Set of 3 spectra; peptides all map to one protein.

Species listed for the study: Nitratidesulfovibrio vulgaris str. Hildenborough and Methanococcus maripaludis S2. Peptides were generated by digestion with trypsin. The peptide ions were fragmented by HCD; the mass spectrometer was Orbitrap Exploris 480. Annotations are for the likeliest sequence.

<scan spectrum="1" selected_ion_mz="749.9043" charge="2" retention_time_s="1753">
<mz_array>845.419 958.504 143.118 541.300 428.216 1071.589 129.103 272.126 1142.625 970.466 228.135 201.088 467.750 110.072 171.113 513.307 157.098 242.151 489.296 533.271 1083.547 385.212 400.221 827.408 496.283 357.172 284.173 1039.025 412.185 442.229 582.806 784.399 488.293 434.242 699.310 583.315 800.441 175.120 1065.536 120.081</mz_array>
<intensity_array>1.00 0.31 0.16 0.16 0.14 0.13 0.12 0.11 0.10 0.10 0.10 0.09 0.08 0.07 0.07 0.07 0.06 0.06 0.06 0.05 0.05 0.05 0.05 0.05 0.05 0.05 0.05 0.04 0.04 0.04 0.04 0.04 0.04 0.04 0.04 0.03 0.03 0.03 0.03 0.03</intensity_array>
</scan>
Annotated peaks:
| m/z | ion |
|---|---|
| 129.103 | a2 |
| 157.098 | b2 |
| 201.088 | internal AE |
| 228.135 | b3 |
| 272.126 | internal AEA |
| 385.212 | internal AEAI |
| 400.221 | a5 |
| 412.185 | internal PGQE |
| 428.216 | b5 |
| 434.242 | y3 |
| 513.307 | a6 |
| 541.300 | b6 |
| 699.310 | internal PGQETW |
| 827.408 | y7-18 |
| 845.419 | y7 |
| 958.504 | y8 |
| 1071.589 | y9 |
| 1142.625 | y10 |
Top hit: GVAEAIIPGQETWK
Confidence: very high, 99%
Further peaks fit a co-eluting peptide: GIAAYLHHAMVLGENSGEIHK (3+, m/z 749.72): b2 171.113, b3 242.151, y2 284.173, y7 784.399, y9 970.466, b10 1065.536, y10 1083.547

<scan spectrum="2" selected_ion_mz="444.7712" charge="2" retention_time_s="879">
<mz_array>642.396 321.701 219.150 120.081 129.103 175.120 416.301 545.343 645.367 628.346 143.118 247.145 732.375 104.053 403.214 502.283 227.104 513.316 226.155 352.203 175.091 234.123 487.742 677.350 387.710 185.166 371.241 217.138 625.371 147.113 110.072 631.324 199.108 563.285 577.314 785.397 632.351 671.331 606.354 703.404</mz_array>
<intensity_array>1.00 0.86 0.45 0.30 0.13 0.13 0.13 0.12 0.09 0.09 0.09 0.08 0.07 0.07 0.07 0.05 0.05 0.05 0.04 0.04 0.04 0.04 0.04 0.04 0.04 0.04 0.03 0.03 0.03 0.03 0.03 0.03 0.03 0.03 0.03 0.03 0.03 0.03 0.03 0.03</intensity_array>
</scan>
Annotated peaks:
| m/z | ion |
|---|---|
| 120.081 | imm(F) |
| 175.120 | y1 |
| 199.108 | internal PE-28 |
| 219.150 | a2 |
| 227.104 | internal PE |
| 247.145 | b2 |
| 321.701 | y5^2 |
| 416.301 | y3 |
| 545.343 | y4 |
| 625.371 | y5-17 |
| 642.396 | y5 |
Top hit: FVPELKR
Confidence: very high, 99%
Further peaks fit a co-eluting peptide: GVTEVPMR (2+, m/z 444.74): y3 403.214, y4 502.283, y5 631.324, y6 732.375

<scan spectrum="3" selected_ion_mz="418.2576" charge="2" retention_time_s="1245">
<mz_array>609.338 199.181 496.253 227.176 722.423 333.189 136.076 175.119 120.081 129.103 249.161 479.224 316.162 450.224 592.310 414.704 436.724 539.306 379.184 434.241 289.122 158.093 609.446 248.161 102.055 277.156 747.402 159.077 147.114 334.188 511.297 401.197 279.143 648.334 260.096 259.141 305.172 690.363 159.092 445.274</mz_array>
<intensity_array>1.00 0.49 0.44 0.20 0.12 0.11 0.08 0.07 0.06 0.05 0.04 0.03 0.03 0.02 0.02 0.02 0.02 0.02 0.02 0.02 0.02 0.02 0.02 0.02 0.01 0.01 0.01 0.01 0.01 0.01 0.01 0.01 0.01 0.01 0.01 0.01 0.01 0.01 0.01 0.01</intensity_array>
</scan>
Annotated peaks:
| m/z | ion |
|---|---|
| 136.076 | imm(Y) |
| 158.093 | y1-17 |
| 159.077 | internal GT |
| 175.119 | y1 |
| 199.181 | a2 |
| 227.176 | b2 |
| 249.161 | internal IY-28 |
| 259.141 | y2-17 |
| 277.156 | internal IY |
| 305.172 | y5^2 |
| 316.162 | y3-17 |
| 333.189 | y3 |
| 479.224 | y4-17 |
| 496.253 | y4 |
| 592.310 | y5-17 |
| 609.338 | y5 |
| 722.423 | y6 |
Top hit: LIIYGTR
Confidence: very high, 99%

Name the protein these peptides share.
Snf2 family protein (DVU_2085, Q72AB2, Nitratidesulfovibrio vulgaris).

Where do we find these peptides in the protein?
FVPELKR (663-669), LIIYGTR (670-676), GVAEAIIPGQETWK (1029-1042).

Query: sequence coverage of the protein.
28 out of 1055 residues (3%).